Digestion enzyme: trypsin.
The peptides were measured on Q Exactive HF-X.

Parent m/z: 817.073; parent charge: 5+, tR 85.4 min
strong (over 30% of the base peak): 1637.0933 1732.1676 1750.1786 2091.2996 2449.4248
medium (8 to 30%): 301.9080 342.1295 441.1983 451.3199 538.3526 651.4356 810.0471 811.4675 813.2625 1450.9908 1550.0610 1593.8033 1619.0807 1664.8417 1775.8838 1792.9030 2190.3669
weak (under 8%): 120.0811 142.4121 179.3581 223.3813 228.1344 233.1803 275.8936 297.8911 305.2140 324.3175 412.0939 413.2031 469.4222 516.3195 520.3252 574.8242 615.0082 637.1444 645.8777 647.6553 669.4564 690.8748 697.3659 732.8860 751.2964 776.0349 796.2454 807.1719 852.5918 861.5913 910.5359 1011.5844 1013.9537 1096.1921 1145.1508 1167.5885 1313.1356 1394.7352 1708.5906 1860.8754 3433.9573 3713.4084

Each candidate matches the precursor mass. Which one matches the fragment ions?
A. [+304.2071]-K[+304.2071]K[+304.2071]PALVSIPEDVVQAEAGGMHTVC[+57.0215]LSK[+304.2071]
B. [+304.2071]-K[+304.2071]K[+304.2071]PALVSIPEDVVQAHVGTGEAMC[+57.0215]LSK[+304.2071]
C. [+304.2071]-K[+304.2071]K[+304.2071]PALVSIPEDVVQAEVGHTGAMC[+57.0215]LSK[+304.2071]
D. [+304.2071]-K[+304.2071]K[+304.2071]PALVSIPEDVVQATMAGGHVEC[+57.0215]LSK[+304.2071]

Best fit: A

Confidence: high
Annotated peaks:
- 228.1344: int(VQ)
- 305.2140: cleaved tag
- 342.1295: int(PED)
- 441.1983: int(PEDV)
- 451.3199: y1
- 538.3526: y2
- 574.8242: y7 2+
- 651.4356: y3
- 669.4564: b4 2+
- 697.3659: y10 2+
- 732.8860: y11 2+
- 810.0471: b7-H2O 2+
- 811.4675: y4
- 910.5359: y5
- 1011.5844: y6
- 1450.9908: b5
- 1550.0610: b6
- 1593.8033: y12
- 1619.0807: b7-H2O
- 1637.0933: b7
- 1664.8417: y13
- 1732.1676: b8-H2O
- 1750.1786: b8
- 1775.8838: y14-NH3
- 1792.9030: y14
- 2091.2996: b11
- 2190.3669: b12